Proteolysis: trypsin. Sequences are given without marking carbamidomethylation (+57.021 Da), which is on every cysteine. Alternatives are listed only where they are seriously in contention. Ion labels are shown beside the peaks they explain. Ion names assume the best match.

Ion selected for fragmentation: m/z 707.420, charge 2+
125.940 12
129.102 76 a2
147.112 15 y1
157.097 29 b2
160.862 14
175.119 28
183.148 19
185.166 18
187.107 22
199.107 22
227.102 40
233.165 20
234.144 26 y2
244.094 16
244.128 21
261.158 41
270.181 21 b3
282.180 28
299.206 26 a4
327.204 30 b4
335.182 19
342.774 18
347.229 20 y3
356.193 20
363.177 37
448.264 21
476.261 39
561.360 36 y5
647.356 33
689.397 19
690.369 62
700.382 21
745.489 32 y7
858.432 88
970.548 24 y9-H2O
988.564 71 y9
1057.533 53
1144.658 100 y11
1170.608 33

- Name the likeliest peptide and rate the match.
  - GVIGVNEALTLLSK [99%]